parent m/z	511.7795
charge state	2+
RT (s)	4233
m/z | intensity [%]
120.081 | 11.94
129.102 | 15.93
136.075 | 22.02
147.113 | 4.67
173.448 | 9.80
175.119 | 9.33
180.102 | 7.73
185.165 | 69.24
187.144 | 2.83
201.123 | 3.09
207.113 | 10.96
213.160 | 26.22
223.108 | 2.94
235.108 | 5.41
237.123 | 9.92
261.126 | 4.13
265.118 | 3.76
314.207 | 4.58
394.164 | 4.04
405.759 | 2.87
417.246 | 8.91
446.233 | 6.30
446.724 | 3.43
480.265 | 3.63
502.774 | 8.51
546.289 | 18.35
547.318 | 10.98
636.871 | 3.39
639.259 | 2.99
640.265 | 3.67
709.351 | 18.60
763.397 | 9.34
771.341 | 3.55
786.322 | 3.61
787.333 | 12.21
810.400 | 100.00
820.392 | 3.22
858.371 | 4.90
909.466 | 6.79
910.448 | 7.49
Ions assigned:
ion	m/z
Y immonium	136.075
y1	175.119
a2	185.165
int VT	201.123
b2	213.160
int TY-CO	237.123
int TY	265.118
b3	314.207
int TYE	394.164
y3	417.246
y7-H2O^2	446.233
y7-NH3^2	446.724
precursor-H2O^2	502.774
y4	546.289
y5	709.351
y6	810.400
y7	909.466
Proposed sequence: LVTYEIER
Confidence: very strong
Modified residues: none | Chemical formula: C46H75N11O15 | Error: +0.0 ppm | Bond coverage: 6 of 7 | Species: [Clostridium] asparagiforme | Observed mass: 1021.544 Da | Stretches of unproven order: I6-E7

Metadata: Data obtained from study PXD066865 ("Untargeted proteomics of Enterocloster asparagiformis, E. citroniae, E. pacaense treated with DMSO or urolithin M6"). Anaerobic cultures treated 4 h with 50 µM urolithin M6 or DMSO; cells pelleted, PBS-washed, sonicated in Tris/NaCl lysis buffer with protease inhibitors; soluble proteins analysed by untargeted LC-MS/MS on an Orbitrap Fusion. Sample details: material: cell lysate; treatment: vehicle (DMSO); time: 4 h. Cleaved with trypsin. The measurements were made on Orbitrap Fusion.